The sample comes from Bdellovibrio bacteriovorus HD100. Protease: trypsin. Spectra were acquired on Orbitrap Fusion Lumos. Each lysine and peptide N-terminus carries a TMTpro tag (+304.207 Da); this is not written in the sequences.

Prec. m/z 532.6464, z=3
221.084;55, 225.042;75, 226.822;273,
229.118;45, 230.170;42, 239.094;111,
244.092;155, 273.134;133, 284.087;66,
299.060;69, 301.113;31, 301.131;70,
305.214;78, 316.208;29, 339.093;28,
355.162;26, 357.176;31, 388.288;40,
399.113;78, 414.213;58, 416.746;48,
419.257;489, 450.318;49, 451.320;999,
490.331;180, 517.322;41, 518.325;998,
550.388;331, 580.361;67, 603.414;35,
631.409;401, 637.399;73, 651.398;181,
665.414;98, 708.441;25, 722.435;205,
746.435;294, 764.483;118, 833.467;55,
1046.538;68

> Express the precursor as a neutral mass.
Multiplying (m/z − 1.00728) by 3 gives a neutral mass of 1594.917 Da.

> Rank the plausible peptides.
NVLDQGDVK, high

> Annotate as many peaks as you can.
229.118 → LD internal
244.092 → DQ internal
301.113 → DQG internal
305.214 → tag ion
357.176 → LDQ internal
416.746 → y(5)-H2O++
419.257 → b(1)
451.320 → y(1)
490.331 → a(2)
518.325 → b(2)
550.388 → y(2)
603.414 → a(3)
631.409 → b(3)
665.414 → y(3)
722.435 → y(4)
746.435 → b(4)
833.467 → y(5)-NH3
1046.538 → b(7)

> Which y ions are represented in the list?
y1, y2, y3 and y4.

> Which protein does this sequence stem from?
Tetratricopeptide repeat protein (Bd0831, Q6MPL8), residues 384 to 392.

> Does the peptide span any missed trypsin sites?
No.

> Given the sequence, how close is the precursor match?
Taking 532.6465 as the calculated m/z, the error equals -0.1 ppm.